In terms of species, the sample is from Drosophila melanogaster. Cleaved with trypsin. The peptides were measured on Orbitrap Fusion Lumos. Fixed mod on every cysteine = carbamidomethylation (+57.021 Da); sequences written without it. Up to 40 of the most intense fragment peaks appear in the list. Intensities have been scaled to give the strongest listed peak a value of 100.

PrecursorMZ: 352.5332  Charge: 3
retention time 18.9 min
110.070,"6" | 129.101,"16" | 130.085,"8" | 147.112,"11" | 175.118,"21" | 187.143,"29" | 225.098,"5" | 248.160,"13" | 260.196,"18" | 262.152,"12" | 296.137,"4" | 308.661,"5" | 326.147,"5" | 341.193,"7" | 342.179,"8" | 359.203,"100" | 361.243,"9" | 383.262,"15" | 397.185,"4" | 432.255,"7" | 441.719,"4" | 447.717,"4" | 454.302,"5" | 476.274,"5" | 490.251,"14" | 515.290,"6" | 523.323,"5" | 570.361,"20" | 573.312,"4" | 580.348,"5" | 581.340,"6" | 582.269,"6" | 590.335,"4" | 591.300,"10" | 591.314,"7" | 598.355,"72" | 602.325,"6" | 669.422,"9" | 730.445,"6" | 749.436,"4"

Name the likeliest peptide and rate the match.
{"TSHAAGGLLTK": "99%"}

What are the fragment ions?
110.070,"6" immonium H | 129.101,"16" y1-H2O | 130.085,"8" y1-NH3 | 147.112,"11" y1 | 175.118,"21" unassigned | 187.143,"29" unassigned | 225.098,"5" unassigned | 248.160,"13" y2 | 260.196,"18" unassigned | 262.152,"12" unassigned | 296.137,"4" unassigned | 308.661,"5" unassigned | 326.147,"5" b3 | 341.193,"7" unassigned | 342.179,"8" unassigned | 359.203,"100" unassigned | 361.243,"9" y3 | 383.262,"15" unassigned | 397.185,"4" b4 | 432.255,"7" unassigned | 441.719,"4" unassigned | 447.717,"4" unassigned | 454.302,"5" unassigned | 476.274,"5" unassigned | 490.251,"14" unassigned | 515.290,"6" unassigned | 523.323,"5" unassigned | 570.361,"20" y6-H2O | 573.312,"4" unassigned | 580.348,"5" unassigned | 581.340,"6" unassigned | 582.269,"6" b7 | 590.335,"4" unassigned | 591.300,"10" unassigned | 591.314,"7" unassigned | 598.355,"72" unassigned | 602.325,"6" unassigned | 669.422,"9" unassigned | 730.445,"6" y8 | 749.436,"4" unassigned